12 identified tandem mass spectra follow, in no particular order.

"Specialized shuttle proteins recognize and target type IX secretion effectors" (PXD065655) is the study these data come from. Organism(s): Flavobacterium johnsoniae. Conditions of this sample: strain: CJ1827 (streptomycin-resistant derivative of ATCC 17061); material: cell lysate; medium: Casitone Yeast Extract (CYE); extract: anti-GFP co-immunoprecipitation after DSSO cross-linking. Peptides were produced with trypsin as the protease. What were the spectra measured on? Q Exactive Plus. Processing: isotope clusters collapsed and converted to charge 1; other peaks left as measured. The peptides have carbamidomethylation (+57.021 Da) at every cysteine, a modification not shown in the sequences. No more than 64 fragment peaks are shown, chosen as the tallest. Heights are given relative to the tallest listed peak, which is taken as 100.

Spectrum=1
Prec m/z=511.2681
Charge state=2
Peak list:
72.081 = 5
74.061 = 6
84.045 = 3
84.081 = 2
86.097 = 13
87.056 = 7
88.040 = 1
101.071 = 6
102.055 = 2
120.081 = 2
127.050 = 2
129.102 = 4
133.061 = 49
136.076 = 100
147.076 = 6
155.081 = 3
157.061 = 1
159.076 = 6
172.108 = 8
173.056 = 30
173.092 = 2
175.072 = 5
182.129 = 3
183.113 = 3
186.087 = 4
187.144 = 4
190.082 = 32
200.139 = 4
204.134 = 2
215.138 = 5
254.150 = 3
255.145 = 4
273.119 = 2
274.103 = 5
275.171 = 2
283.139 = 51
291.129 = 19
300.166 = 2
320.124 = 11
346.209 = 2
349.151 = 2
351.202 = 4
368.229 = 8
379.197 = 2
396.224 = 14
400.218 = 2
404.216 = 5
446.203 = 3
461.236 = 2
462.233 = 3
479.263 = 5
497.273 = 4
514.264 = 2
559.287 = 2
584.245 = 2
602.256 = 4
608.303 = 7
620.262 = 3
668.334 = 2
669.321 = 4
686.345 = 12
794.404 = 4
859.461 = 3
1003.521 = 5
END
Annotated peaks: 204.134 (y2), 275.171 (y3), 346.209 (y4), 461.236 (y5), 608.303 (y6), 794.404 (y8), 129.102 (y1-H2O), 396.224 (b4-H2O), 101.071 (a1), 200.139 (a2), 72.081 (immonium V), 84.045 (immonium Q-NH3), 84.081 (immonium K-NH3), 88.040 (immonium D), 120.081 (immonium F)
Match: QVSVFDAAGK - 90%
Matched intensity: 12%; Species: Flavobacterium johnsoniae; Precursor neutral mass: 1020.522 Da

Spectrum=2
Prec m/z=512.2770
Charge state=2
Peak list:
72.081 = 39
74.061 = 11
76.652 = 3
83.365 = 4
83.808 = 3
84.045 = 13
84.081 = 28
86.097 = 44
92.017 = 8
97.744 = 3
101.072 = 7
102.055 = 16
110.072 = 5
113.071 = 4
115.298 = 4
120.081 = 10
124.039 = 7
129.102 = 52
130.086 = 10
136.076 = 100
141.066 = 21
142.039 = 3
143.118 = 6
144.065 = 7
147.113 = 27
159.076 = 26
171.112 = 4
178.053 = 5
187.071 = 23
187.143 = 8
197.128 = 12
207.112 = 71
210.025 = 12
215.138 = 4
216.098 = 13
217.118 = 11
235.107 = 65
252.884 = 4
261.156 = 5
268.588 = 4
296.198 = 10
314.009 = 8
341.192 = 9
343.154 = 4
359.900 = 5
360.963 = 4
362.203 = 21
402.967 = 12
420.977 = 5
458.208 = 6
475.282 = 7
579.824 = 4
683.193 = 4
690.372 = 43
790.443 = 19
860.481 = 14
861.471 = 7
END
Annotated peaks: 147.113 (y1), 261.156 (y2), 362.203 (y3), 475.282 (y4), 690.372 (y6), 860.481 (y8), 235.107 (b2), 129.102 (y1-H2O), 130.086 (y1-NH3), 207.112 (a2), 143.118 (int AV-CO), 171.112 (int AV), 187.143 (int IT-CO), 197.128 (int IT-H2O), 215.138 (int IT), 216.098 (int SQ), 72.081 (immonium V), 74.061 (immonium T), 84.045 (immonium Q-NH3), 84.081 (immonium K-NH3), 86.097 (immonium L/I), 101.072 (immonium Q), 136.076 (immonium Y)
Match: YAVSQITNK - 99%
Matched intensity: 68%; Precursor neutral mass: 1022.539 Da

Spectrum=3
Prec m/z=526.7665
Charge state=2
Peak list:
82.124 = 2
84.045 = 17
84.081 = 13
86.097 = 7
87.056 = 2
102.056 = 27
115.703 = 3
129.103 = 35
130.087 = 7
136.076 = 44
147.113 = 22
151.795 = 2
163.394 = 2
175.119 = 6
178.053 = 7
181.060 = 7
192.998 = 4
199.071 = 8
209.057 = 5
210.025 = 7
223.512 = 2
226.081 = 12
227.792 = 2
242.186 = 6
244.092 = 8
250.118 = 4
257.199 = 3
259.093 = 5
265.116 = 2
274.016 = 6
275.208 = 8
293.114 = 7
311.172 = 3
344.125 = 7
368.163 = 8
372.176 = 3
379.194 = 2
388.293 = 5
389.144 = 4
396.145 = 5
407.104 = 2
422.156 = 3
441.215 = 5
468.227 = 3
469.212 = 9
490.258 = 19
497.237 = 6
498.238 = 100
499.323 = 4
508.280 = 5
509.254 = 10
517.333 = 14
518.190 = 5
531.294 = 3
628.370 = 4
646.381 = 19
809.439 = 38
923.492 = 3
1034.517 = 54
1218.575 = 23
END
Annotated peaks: 147.113 (y1), 275.208 (y2), 388.293 (y3), 517.333 (y4), 646.381 (y5), 809.439 (y6), 923.492 (y7), 244.092 (b2), 129.103 (y1-H2O), 130.087 (y1-NH3), 257.199 (y2-H2O), 499.323 (y4-H2O), 628.370 (y5-H2O), 226.081 (b2-H2O), 389.144 (b3-H2O), 518.190 (b4-H2O), 102.056 (a1), 372.176 (int EEL), 422.156 (int YEE), 84.045 (immonium E-H2O), 84.081 (immonium K-NH3), 86.097 (immonium L/I), 87.056 (immonium N), 136.076 (immonium Y)
Match: ENYEELKK - 99%
Matched intensity: 47%; Species: Flavobacterium johnsoniae; Precursor neutral mass: 1051.518 Da

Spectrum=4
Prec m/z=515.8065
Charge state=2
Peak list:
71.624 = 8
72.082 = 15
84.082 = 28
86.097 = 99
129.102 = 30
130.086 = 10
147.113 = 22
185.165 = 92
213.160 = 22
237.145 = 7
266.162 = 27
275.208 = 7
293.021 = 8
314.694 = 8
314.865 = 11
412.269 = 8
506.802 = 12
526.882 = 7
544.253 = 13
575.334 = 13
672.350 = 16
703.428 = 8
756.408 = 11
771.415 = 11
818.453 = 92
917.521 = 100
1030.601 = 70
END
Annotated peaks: 147.113 (y1), 275.208 (y2), 412.269 (y3), 575.334 (y4), 703.428 (y5), 818.453 (y6), 917.521 (y7), 213.160 (b2), 756.408 (b6), 129.102 (y1-H2O), 130.086 (y1-NH3), 185.165 (a2), 506.802 (precursor-H2O²⁺), 1030.601 (precursor), 266.162 (int HK), 544.253 (int DKYH), 72.082 (immonium V), 84.082 (immonium K-NH3), 86.097 (immonium L/I)
Match: IVDKYHKK - 99%
Matched intensity: 90%; Precursor neutral mass: 1029.598 Da

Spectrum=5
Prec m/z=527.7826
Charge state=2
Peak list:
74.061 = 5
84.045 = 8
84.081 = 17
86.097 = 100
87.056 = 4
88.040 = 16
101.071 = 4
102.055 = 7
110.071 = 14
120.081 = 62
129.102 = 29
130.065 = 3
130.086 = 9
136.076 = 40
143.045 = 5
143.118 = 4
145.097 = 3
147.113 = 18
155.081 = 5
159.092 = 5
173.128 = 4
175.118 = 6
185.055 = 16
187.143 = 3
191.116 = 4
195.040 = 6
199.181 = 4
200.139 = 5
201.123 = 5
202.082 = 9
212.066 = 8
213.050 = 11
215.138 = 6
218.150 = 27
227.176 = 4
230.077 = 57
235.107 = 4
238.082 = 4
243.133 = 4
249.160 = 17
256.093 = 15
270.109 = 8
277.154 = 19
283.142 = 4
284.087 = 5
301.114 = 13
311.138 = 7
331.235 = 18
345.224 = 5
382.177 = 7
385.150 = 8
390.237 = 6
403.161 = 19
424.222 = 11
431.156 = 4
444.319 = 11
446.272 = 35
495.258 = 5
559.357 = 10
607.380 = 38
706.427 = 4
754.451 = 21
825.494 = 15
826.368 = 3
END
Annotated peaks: 147.113 (y1), 218.150 (y2), 331.235 (y3), 444.319 (y4), 607.380 (y5), 754.451 (y6), 825.494 (y7), 230.077 (b2), 301.114 (b3), 129.102 (y1-H2O), 130.086 (y1-NH3), 200.139 (y2-H2O), 201.123 (y2-NH3), 212.066 (b2-H2O), 213.050 (b2-NH3), 284.087 (b3-NH3), 431.156 (b4-NH3), 88.040 (a1), 202.082 (a2), 199.181 (int LL-CO), 227.176 (int LL), 249.160 (int YL-CO), 277.154 (int YL), 283.142 (int FY-CO), 311.138 (int FY), 382.177 (int AFY), 390.237 (int YLL), 424.222 (int FYL), 495.258 (int AFYL), 84.081 (immonium K-NH3), 86.097 (immonium L/I), 87.056 (immonium N), 120.081 (immonium F), 136.076 (immonium Y)
Match: DNAFYLLAK - 99%
Matched intensity: 73%; Species: Flavobacterium johnsoniae; Precursor neutral mass: 1053.551 Da

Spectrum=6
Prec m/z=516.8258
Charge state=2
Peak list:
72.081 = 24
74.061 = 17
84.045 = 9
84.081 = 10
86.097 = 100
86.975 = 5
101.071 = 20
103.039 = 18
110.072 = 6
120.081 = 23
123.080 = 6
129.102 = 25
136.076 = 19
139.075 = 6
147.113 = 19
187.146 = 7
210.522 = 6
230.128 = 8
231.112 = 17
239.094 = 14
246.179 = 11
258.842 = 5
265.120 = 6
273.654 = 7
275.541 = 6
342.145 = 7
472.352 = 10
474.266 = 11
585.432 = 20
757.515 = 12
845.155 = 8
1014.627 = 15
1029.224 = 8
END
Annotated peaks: 147.113 (y1), 246.179 (y2), 472.352 (y4), 585.432 (y5), 757.515 (y7), 129.102 (y1-H2O), 101.071 (a1), 72.081 (immonium V), 74.061 (immonium T), 84.045 (immonium Q-NH3), 84.081 (immonium K-NH3), 86.097 (immonium L/I), 120.081 (immonium F)
Match: QFTALLIVK - 99%
Matched intensity: 62%; Precursor neutral mass: 1031.637 Da

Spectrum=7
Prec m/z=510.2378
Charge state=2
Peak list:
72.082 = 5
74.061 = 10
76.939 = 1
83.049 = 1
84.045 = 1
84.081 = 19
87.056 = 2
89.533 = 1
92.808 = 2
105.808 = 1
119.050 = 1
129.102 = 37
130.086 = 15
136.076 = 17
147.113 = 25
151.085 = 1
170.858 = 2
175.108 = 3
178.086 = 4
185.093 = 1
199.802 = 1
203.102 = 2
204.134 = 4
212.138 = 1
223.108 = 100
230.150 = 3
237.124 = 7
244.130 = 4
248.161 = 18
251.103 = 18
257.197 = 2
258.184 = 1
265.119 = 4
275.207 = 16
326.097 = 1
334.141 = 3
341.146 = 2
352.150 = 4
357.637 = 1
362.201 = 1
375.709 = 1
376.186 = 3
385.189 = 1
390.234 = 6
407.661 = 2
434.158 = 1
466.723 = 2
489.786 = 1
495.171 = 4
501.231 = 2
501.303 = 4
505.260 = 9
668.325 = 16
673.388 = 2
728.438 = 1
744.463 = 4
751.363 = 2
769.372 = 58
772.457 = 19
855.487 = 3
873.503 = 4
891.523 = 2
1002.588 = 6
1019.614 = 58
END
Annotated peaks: 147.113 (y1), 275.207 (y2), 390.234 (y3), 505.260 (y4), 668.325 (y5), 769.372 (y6), 385.189 (y6²⁺), 466.723 (y7²⁺), 251.103 (b2), 352.150 (b3), 129.102 (y1-H2O), 130.086 (y1-NH3), 257.197 (y2-H2O), 258.184 (y2-NH3), 244.130 (y4-H2O²⁺), 751.363 (y6-H2O), 376.186 (y6-H2O²⁺), 334.141 (b3-H2O), 223.108 (a2), 501.231 (precursor-H2O²⁺), 237.124 (int YT-CO), 265.119 (int YT), 495.171 (int TYDD), 74.061 (immonium T), 84.081 (immonium K-NH3), 136.076 (immonium Y)
Match: SYTYDDKK - 99%
Matched intensity: 69%; Species: Flavobacterium johnsoniae; Precursor neutral mass: 1018.461 Da

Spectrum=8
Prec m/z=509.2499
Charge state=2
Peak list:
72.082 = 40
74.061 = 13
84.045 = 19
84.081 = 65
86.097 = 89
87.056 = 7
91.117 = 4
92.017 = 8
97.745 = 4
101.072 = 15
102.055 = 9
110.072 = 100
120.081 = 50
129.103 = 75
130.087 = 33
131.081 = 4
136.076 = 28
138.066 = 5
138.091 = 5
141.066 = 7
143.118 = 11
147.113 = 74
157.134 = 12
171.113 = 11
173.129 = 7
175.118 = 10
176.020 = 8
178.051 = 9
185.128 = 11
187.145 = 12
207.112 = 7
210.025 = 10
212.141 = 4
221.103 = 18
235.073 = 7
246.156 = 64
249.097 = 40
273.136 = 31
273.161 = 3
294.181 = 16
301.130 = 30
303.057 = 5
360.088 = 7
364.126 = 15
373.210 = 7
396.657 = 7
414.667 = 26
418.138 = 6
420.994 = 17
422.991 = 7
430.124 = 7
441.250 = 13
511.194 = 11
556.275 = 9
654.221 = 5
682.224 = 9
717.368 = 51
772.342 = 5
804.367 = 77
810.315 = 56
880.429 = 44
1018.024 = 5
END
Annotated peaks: 175.118 (y1), 246.156 (y2), 717.368 (y6), 880.429 (y7), 301.130 (b2), 772.342 (b6), 273.136 (a2), 86.097 (immonium L/I), 110.072 (immonium H), 136.076 (immonium Y)
Match: HYGWLDAR - 95%
Matched intensity: 33%; Species: Flavobacterium johnsoniae; Precursor neutral mass: 1016.485 Da

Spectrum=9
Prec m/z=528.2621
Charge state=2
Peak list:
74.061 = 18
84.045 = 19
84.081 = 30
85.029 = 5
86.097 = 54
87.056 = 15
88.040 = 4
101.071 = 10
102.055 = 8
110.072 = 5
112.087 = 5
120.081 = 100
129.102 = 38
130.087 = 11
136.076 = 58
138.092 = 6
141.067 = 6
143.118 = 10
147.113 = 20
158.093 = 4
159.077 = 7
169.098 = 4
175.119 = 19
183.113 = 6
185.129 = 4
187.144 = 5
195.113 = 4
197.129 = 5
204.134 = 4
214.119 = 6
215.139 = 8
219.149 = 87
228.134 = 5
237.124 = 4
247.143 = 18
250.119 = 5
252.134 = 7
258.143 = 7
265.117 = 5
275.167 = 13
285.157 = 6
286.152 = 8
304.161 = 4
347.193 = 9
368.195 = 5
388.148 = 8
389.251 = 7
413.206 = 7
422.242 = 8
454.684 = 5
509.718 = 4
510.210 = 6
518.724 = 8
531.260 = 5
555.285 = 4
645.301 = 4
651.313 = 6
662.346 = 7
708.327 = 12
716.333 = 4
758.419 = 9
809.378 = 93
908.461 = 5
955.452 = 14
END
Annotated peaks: 147.113 (y1), 275.167 (y2), 422.242 (y3), 651.313 (y5), 708.327 (y6), 809.378 (y7), 908.461 (y8), 247.143 (b2), 129.102 (y1-H2O), 130.087 (y1-NH3), 258.143 (y2-NH3), 219.149 (a2), 141.067 (int TG-H2O), 159.077 (int TG), 388.148 (int TGND), 74.061 (immonium T), 84.045 (immonium Q-NH3), 84.081 (immonium K-NH3), 87.056 (immonium N), 88.040 (immonium D), 101.071 (immonium Q), 120.081 (immonium F)
Match: FVTGNDFQK - 99%
Matched intensity: 60%; Species: Flavobacterium johnsoniae; Precursor neutral mass: 1054.510 Da

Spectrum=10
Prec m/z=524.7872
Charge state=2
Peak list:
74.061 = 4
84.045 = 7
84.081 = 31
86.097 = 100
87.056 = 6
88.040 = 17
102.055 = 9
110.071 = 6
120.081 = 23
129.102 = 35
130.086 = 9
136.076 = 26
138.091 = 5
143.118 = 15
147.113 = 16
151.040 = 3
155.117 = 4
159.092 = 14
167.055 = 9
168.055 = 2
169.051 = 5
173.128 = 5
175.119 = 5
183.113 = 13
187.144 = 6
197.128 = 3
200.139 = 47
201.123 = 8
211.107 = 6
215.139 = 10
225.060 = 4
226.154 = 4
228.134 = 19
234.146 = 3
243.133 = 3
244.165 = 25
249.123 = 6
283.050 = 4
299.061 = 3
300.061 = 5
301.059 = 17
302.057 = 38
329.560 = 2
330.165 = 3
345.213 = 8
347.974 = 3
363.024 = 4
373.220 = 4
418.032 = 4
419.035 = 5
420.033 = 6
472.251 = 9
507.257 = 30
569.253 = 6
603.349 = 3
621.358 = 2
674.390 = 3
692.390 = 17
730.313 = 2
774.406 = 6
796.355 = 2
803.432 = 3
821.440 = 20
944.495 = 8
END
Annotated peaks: 147.113 (y1), 244.165 (y2), 345.213 (y3), 621.358 (y5), 692.390 (y6), 821.440 (y7), 228.134 (b2), 129.102 (y1-H2O), 130.086 (y1-NH3), 226.154 (y2-H2O), 603.349 (y5-H2O), 674.390 (y6-H2O), 803.432 (y7-H2O), 211.107 (b2-NH3), 87.056 (a1), 200.139 (a2), 187.144 (int LT-CO), 197.128 (int LT-H2O), 215.139 (int LT), 243.133 (int LE), 74.061 (immonium T), 84.045 (immonium E-H2O), 84.081 (immonium K-NH3), 86.097 (immonium L/I), 102.055 (immonium E), 136.076 (immonium Y)
Match: NLEAYLTPK - 99%
Matched intensity: 58%; Species: Flavobacterium johnsoniae; Precursor neutral mass: 1047.560 Da

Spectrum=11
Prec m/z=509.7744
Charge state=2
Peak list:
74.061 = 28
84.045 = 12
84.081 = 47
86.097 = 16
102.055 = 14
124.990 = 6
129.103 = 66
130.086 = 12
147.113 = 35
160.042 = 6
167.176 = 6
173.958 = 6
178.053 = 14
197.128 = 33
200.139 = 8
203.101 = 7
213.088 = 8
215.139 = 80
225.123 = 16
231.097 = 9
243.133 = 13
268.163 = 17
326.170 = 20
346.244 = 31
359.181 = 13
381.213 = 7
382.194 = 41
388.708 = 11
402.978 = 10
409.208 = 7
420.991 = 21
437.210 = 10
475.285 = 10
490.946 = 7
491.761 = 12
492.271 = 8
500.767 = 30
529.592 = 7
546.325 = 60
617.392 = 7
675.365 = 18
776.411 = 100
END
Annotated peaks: 147.113 (y1), 346.244 (y3), 475.285 (y4), 546.325 (y5), 675.365 (y6), 776.411 (y7), 388.708 (y7²⁺), 243.133 (b2), 129.103 (y1-H2O), 130.086 (y1-NH3), 225.123 (b2-H2O), 326.170 (b3-H2O), 102.055 (a1), 215.139 (a2), 500.767 (precursor-H2O²⁺), 200.139 (int AK), 203.101 (int TE-CO), 213.088 (int TE-H2O), 231.097 (int TE), 74.061 (immonium T), 84.045 (immonium E-H2O), 84.081 (immonium K-NH3), 86.097 (immonium L/I)
Match: ELTEAEAKK - 99%
Matched intensity: 73%; Precursor neutral mass: 1017.534 Da

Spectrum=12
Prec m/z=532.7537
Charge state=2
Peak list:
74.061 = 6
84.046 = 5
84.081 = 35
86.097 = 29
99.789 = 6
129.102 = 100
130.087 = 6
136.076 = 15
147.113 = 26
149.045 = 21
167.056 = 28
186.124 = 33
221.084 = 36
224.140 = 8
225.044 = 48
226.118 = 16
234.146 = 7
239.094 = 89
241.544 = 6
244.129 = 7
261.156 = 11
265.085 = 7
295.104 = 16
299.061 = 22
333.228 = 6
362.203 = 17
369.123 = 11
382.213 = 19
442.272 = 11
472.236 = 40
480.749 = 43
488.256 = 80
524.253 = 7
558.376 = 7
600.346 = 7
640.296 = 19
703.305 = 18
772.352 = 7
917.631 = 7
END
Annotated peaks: 147.113 (y1), 261.156 (y2), 362.203 (y3), 640.296 (y5), 703.305 (b6), 129.102 (y1-H2O), 130.087 (y1-NH3), 244.129 (y2-NH3), 84.046 (a1), 74.061 (immonium T), 84.081 (immonium K-NH3), 136.076 (immonium Y)
Match: [Gln->pyro-Glu]-QQGKYDTNK - 90%
Matched intensity: 30%; Precursor neutral mass: 1063.493 Da